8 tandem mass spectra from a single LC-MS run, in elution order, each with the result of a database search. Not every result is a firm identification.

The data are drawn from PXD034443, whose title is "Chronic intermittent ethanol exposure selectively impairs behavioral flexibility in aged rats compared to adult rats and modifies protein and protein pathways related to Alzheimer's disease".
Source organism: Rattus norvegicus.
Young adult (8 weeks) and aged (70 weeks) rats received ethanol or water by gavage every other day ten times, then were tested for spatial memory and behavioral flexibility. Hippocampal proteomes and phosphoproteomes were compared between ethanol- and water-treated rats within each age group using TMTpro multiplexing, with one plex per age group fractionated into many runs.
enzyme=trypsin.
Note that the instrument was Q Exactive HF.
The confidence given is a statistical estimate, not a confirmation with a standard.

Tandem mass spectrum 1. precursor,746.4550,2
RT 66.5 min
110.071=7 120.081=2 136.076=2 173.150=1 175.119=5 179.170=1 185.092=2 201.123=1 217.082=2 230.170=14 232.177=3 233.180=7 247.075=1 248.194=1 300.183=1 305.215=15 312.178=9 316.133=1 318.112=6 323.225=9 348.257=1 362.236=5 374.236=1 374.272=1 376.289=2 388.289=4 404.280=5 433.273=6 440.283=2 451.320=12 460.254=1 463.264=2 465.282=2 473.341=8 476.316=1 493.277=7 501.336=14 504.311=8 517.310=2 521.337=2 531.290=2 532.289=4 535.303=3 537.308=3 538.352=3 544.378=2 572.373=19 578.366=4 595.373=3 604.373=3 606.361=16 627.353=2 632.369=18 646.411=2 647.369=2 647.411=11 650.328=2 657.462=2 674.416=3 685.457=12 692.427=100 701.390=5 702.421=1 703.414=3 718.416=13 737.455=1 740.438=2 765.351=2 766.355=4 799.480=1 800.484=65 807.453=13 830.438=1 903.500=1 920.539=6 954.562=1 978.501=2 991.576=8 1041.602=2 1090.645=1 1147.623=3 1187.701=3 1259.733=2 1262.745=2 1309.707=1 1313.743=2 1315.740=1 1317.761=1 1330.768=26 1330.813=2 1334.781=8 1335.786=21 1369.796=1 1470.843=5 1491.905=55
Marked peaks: 451.320 = y1+ | 538.352 = y2+ | 595.373 = y3+ | 692.427 = y4+ | 807.453 = y5+ | 920.539 = y6+ | 991.576 = y7+ | 1090.645 = y8+ | 501.336 = b2+ | 572.373 = b3+ | 685.457 = b4+ | 800.484 = b5+ | 954.562 = b7+ | 674.416 = y4-H2O+ | 537.308 = y8-NH3++ | 374.272 = a1+ | 473.341 = a2+ | 544.378 = a3+ | 657.462 = a4+ | 737.455 = precursor-H2O++ | 1491.905 = precursor+ | 305.215 = intact tag
Possible sequences:
  [TMTpro]-PVALDPGSK[TMTpro]: secure, 99%
PTMs: a TMTpro tag on the N-terminus and a TMTpro tag on K9
Theoretical neutral mass: 1490.8954 Da
Protein's organism: Rattus norvegicus
Neutral mass: 1490.895 Da

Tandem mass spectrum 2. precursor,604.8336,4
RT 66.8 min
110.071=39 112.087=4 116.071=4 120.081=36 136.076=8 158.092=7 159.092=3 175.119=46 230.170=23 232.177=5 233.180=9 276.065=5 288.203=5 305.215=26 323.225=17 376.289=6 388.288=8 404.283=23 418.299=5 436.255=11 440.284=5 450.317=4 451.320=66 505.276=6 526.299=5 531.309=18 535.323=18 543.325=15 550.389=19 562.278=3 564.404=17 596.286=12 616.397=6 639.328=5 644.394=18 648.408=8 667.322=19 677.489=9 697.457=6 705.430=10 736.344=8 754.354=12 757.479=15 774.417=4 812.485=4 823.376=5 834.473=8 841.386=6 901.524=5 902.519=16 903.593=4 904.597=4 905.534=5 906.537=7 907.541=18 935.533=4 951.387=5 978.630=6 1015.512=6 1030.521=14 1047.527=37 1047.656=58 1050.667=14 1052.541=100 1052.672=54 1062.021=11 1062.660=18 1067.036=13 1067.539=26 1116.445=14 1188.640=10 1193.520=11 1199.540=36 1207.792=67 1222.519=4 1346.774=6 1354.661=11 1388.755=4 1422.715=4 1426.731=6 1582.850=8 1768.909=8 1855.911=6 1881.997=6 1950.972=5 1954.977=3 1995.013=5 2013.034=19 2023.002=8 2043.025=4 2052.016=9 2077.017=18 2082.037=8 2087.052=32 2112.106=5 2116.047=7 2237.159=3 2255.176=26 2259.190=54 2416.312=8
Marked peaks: 175.119 = y1+ | 288.203 = y2+ | 543.325 = y5+ | 1062.660 = y7+ | 1582.850 = y12+ | 1768.909 = y14+ | 1881.997 = y15+ | 2013.034 = y16+ | 404.283 = b1+ | 535.323 = b2+ | 648.408 = b3+ | 705.430 = b4+ | 834.473 = b5+ | 1354.661 = b10+ | 158.092 = y1-NH3+ | 526.299 = y5-NH3+ | 1995.013 = y16-H2O+ | 2112.106 = b15-NH3+ | 376.289 = a1+ | 2416.312 = precursor+ | 112.087 = imm. R-NH3 | 305.215 = intact tag
Possible sequences:
  [TMTpro]-VMLGETNPADSK[TMTpro]PGTIR, carrying a sodium ion in place of a proton (+21.982 Da) at an undetermined site: probable, 90%
Neutral mass: 2415.305 Da

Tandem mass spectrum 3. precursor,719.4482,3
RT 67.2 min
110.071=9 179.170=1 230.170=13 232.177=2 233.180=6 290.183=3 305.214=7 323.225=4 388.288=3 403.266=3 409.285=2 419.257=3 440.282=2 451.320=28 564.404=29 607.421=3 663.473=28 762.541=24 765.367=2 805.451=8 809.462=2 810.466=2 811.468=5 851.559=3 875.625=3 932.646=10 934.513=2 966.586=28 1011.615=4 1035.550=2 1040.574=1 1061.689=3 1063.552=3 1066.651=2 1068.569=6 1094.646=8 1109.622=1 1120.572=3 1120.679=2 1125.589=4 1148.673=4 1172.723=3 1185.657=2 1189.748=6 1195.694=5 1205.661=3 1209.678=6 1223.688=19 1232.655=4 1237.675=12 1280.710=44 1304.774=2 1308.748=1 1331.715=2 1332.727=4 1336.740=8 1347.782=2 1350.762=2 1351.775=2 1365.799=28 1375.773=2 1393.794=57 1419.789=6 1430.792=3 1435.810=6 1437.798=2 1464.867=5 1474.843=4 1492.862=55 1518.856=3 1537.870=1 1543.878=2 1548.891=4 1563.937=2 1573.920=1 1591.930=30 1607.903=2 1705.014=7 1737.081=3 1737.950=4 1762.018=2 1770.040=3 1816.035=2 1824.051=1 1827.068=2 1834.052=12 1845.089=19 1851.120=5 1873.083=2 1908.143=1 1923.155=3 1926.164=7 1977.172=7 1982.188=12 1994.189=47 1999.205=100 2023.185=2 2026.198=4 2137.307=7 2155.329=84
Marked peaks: 451.320 = y1+ | 564.404 = y2+ | 663.473 = y3+ | 762.541 = y4+ | 875.625 = y5+ | 932.646 = y6+ | 1061.689 = y7+ | 1189.748 = y8+ | 1304.774 = y9+ | 1737.081 = y10+ | 419.257 = b1+ | 851.559 = b2+ | 966.586 = b3+ | 1094.646 = b4+ | 1223.688 = b5+ | 1280.710 = b6+ | 1393.794 = b7+ | 1492.862 = b8+ | 1591.930 = b9+ | 1705.014 = b10+ | 1172.723 = y8-NH3+ | 1375.773 = b7-H2O+ | 1474.843 = b8-H2O+ | 1573.920 = b9-H2O+ | 1066.651 = a4+ | 1195.694 = a5+ | 1365.799 = a7+ | 1464.867 = a8+ | 1563.937 = a9+ | 2155.329 = precursor+ | 305.214 = intact tag
Possible sequences:
  [TMTpro]-NK[TMTpro]DQEGIVVLK[TMTpro] with an M+1 precursor: secure, 99%
PTMs: a TMTpro tag on the N-terminus, a TMTpro tag on K2 and a TMTpro tag on K11
Theoretical neutral mass: 2154.3194 Da
Protein's organism: Rattus norvegicus
Neutral mass: 2155.323 Da (M+1 peak)

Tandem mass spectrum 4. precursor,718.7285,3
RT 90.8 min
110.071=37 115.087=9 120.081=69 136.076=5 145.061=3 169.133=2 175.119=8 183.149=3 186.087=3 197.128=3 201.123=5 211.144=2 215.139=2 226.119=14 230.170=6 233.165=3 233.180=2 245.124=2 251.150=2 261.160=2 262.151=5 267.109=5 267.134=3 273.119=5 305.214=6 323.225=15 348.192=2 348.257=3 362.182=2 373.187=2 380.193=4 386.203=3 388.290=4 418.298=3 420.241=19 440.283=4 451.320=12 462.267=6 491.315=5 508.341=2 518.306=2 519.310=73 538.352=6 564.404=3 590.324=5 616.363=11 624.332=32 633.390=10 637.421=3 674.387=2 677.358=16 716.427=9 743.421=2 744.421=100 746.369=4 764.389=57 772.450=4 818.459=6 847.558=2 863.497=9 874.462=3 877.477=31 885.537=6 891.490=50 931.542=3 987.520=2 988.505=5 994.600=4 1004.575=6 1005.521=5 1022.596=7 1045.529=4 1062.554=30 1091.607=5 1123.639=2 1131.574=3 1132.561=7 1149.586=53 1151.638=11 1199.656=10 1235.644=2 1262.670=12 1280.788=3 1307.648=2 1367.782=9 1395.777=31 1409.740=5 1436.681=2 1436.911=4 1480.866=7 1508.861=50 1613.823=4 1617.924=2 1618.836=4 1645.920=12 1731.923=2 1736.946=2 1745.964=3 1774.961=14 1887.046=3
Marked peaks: 175.119 = y1+ | 262.151 = y2+ | 462.267 = y4+ | 590.324 = y5+ | 677.358 = y6+ | 764.389 = y7+ | 877.477 = y8+ | 1062.554 = y10+ | 1149.586 = y11+ | 1262.670 = y12+ | 1409.740 = y13+ | 420.241 = b1+ | 519.310 = b2+ | 616.363 = b3+ | 744.421 = b4+ | 891.490 = b5+ | 1004.575 = b6+ | 1091.607 = b7+ | 245.124 = y2-NH3+ | 987.520 = y9-H2O+ | 988.505 = y9-NH3+ | 1045.529 = y10-NH3+ | 1131.574 = y11-H2O+ | 1132.561 = y11-NH3+ | 874.462 = b5-NH3+ | 491.315 = a2+ | 716.427 = a4+ | 863.497 = a5+ | 145.061 = int(SG) | 169.133 = int(VP-CO) | 186.087 = int(GQ) | 197.128 = int(VP) | 201.123 = int(LS) | 226.119 = int(PQ) | 233.165 = int(FL-CO) | 261.160 = int(FL) | 273.119 = int(SGQ) | 348.192 = int(FLS) | 373.187 = int(PQF) | 386.203 = int(LSGQ) | 120.081 = imm. F | 305.214 = intact tag
Possible sequences:
  [TMTpro]-DVPQFLSGQLSSQSLSR with an M+1 precursor: probable, 90%
PTMs: a TMTpro tag on the N-terminus
Theoretical neutral mass: 2152.1449 Da
Protein's organism: Rattus norvegicus
Neutral mass: 2153.164 Da (M+1 peak)

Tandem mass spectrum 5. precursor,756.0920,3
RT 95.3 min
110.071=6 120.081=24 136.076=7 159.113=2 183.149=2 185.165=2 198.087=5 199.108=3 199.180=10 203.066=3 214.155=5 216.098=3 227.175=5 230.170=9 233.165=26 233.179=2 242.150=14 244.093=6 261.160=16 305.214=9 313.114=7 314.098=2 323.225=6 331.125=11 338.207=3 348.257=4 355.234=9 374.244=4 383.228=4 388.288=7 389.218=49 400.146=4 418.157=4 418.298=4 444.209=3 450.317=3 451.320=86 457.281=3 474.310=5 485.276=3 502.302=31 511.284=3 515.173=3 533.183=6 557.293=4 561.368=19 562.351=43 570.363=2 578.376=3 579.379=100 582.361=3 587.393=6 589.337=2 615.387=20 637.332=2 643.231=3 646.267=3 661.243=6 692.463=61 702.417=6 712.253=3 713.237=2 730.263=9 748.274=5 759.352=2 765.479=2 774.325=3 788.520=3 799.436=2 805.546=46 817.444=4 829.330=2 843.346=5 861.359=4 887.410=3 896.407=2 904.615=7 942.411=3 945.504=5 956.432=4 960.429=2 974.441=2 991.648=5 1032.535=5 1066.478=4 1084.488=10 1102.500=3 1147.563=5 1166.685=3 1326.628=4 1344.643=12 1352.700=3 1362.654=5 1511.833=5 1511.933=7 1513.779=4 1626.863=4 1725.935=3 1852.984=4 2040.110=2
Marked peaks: 451.320 = y1+ | 579.379 = y2+ | 692.463 = y3+ | 805.546 = y4+ | 904.615 = y5+ | 991.648 = y6+ | 261.160 = b2+ | 389.218 = b3+ | 502.302 = b4+ | 615.387 = b5+ | 702.417 = b6+ | 817.444 = b7+ | 945.504 = b8+ | 1032.535 = b9+ | 1147.563 = b10+ | 1362.654 = b12+ | 561.368 = y2-H2O+ | 562.351 = y2-NH3+ | 788.520 = y4-NH3+ | 485.276 = b4-NH3+ | 799.436 = b7-H2O+ | 1344.643 = b12-H2O+ | 233.165 = a2+ | 474.310 = a4+ | 587.393 = a5+ | 198.087 = int(QS-H2O) | 199.180 = int(LL-CO) | 203.066 = int(SD) | 214.155 = int(IQ-CO) | 216.098 = int(QS) | 227.175 = int(LL) | 242.150 = int(IQ) | 244.093 = int(DQ) | 313.114 = int(SDQ-H2O) | 331.125 = int(SDQ) | 355.234 = int(IQL) | 418.157 = int(SDQS) | 444.209 = int(LSDQ) | 120.081 = imm. F | 305.214 = intact tag
Possible sequences:
  FIQLLSDQSDQSVLIQK[TMTpro]: secure, 99%
PTMs: a TMTpro tag on K17
Theoretical neutral mass: 2265.2541 Da
Neutral mass: 2265.254 Da

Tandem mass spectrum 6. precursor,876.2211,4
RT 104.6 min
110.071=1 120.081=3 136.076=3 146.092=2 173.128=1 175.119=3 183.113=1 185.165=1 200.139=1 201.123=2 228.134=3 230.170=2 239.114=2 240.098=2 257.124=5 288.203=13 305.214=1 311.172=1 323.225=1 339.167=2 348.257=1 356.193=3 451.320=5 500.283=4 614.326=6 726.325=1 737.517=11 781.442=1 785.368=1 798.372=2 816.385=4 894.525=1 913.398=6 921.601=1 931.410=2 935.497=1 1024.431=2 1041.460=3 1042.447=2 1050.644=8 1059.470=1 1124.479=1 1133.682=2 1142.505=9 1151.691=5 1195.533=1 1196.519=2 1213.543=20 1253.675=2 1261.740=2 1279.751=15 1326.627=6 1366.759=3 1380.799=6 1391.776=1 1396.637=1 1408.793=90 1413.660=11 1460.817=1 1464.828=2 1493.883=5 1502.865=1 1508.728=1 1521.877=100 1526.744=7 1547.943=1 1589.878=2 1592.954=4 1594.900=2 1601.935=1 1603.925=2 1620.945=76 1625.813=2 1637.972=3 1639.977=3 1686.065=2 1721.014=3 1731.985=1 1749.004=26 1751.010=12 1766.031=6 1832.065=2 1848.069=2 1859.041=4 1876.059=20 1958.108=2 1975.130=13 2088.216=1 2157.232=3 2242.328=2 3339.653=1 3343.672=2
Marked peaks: -
Possible sequences: none found
Neutral mass: 3500.855 Da

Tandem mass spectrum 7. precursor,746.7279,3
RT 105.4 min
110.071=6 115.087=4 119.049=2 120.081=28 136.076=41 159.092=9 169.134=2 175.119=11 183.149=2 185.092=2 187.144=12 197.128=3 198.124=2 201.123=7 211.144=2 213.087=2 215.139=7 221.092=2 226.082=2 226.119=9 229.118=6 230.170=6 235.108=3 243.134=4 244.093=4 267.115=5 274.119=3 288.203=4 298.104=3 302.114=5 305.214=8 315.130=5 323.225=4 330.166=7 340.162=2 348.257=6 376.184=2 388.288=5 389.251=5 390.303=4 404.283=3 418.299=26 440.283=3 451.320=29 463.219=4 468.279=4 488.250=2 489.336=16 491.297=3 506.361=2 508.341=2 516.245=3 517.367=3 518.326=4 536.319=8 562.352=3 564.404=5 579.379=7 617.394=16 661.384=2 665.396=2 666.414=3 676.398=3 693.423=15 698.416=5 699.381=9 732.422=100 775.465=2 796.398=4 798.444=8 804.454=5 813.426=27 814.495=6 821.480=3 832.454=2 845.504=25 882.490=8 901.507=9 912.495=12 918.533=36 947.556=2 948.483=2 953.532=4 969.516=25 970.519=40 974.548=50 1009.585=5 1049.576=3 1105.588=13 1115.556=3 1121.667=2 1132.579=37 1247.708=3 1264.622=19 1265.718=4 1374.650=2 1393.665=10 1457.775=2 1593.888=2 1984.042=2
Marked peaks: 175.119 = y1+ | 288.203 = y2+ | 389.251 = y3+ | 536.319 = y4+ | 699.381 = y5+ | 813.426 = y6+ | 912.495 = y7+ | 969.516 = y8+ | 1132.579 = y9+ | 418.299 = b1+ | 489.336 = b2+ | 617.394 = b3+ | 732.422 = b4+ | 845.504 = b5+ | 974.548 = b6+ | 1105.588 = b7+ | 796.398 = y6-NH3+ | 1115.556 = y9-NH3+ | 1374.650 = y11-H2O+ | 390.303 = a1+ | 187.144 = int(TI-CO) | 197.128 = int(TI-H2O) | 201.123 = int(DL-CO) | 215.139 = int(TI) | 221.092 = int(YG) | 229.118 = int(DL) | 243.134 = int(LE) | 244.093 = int(QD) | 315.130 = int(AQD) | 120.081 = imm. F | 136.076 = imm. Y | 305.214 = intact tag | 970.519 = y8+ 13C
Possible sequences:
  [TMTpro]-IAQDLEMYGVNYFTIR with an M+1 precursor: secure, 99%
PTMs: a TMTpro tag on the N-terminus
Theoretical neutral mass: 2236.1523 Da
Protein's organism: Rattus norvegicus
Neutral mass: 2237.162 Da (M+1 peak)

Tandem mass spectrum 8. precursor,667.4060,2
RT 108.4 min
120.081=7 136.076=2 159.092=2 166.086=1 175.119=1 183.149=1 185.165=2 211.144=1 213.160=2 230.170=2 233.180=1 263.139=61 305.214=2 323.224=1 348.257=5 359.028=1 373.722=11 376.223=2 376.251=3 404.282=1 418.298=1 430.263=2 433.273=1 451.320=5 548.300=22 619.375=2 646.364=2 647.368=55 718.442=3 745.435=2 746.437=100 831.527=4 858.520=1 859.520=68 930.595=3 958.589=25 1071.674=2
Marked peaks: 166.086 = y1+ | 263.139 = y2+ | 376.223 = y3+ | 376.251 = b1+ | 433.273 = b2+ | 548.300 = b3+ | 647.368 = b4+ | 746.437 = b5+ | 859.520 = b6+ | 958.589 = b7+ | 1071.674 = b8+ | 348.257 = a1+ | 619.375 = a4+ | 718.442 = a5+ | 831.527 = a6+ | 930.595 = a7+ | 183.149 = int(IP-CO) | 185.165 = int(VL-CO) | 211.144 = int(IP) | 213.160 = int(VL) | 120.081 = imm. F | 305.214 = intact tag
Possible sequences:
  [TMTpro]-AGDVVLVIPF: secure, 99%
PTMs: a TMTpro tag on the N-terminus
Theoretical neutral mass: 1332.7978 Da
Protein's organism: Rattus norvegicus
Neutral mass: 1332.797 Da